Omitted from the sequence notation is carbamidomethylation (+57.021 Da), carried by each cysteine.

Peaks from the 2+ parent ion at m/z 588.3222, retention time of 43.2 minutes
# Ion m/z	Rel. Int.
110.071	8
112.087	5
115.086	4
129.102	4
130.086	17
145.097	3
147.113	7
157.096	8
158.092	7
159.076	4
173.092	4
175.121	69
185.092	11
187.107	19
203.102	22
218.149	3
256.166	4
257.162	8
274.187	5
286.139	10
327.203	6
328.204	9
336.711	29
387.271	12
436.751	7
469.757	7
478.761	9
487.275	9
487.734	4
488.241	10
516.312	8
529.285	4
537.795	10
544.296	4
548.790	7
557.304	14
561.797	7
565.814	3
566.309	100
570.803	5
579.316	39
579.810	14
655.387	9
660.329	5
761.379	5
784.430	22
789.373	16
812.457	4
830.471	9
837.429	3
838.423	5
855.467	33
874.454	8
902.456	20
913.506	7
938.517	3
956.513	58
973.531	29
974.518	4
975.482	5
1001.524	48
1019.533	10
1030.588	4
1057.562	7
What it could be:
1. TTTAEREIVR: 99%
Modified residues: none; Monoisotopic mass: 1174.6306 Da; Precursor error: -0.6 ppm; Explained intensity: 63%; Backbone bonds with an ion: 8 of 9; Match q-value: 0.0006; Neutral mass: 1174.630 Da; Cleavage: one end was not made by the enzyme
Fragment annotation: Imm-R-NH3 = 112.087, internal TA-CO = 145.097, y1-NH3 = 158.092, internal TA = 173.092, y1 = 175.121, b2-H2O = 185.092, b2 = 203.102, y2-NH3 = 257.162, y2 = 274.187, b3-H2O = 286.139, y5^2 = 336.711, y3 = 387.271, y7^2 = 436.751, y8-NH3^2 = 478.761, y8^2 = 487.275, y4 = 516.312, y9-NH3^2 = 529.285, y9^2 = 537.795, prec-H2O^2 = 579.316, prec-NH3^2 = 579.810, y5-NH3 = 655.387, b6 = 660.329, a7 = 761.379, y6-NH3 = 784.430, b7 = 789.373, y7-NH3 = 855.467, b8 = 902.456, y8-NH3 = 956.513, a9 = 973.531, b9 = 1001.524, y9-NH3 = 1057.562

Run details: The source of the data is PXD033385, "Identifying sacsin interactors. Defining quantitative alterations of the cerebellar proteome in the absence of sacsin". Organisms in this study: Homo sapiens and Mus musculus. The peptides come from proteins digested with trypsin. Fragmentation used: HCD.